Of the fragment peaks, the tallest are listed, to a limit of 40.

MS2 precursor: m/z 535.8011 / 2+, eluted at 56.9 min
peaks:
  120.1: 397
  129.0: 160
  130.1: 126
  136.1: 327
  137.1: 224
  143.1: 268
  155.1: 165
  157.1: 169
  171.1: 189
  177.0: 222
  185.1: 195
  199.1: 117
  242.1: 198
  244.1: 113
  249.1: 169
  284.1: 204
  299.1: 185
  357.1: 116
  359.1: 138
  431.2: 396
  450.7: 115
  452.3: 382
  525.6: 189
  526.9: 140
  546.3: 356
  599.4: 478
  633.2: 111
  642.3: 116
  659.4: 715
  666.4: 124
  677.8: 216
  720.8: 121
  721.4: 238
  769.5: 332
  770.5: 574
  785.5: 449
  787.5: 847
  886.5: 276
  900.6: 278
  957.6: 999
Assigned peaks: {"155.1": "y1", "431.2": "y3", "546.3": "y4", "659.4": "y5", "787.5": "y6", "900.6": "y7", "450.7": "y7(2+)", "957.6": "y8", "171.1": "b2", "642.3": "y5-NH3", "769.5": "b7-H2O", "143.1": "a2", "284.1": "y2 or b3", "526.9": "parent-H2O(2+)", "120.1": "imm. F"}
Call: LGIQLDFEK(+8.01)
Chance of being right: 0.99
Mods: a heavy SILAC label on K9; Chemical formula: C43[13C]6H79N9[15N]2O15; Calculated mass: 1069.5899 Da; Mass error: -2.1 ppm; Intensity explained: 50%; Source protein: Structural maintenance of chromosomes protein 1A (SMC1A, Q14683); Species: Homo sapiens; Neutral mass: 1069.588 Da

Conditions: Species: Homo sapiens. Sample conditions: strain: HEK293 Flp-In T-REx; material: whole cell lysate; medium: SILAC DMEM high glucose with 10% dialyzed FBS; time: 72 h after siRNA transfection; silac mix: TRABD siRNA versus non-targeting siRNA. Digested with trypsin. Precursors were fragmented using HCD; instrument: Orbitrap Ascend. Fragments were measured at unit resolution, so match them within 0.5 m/z.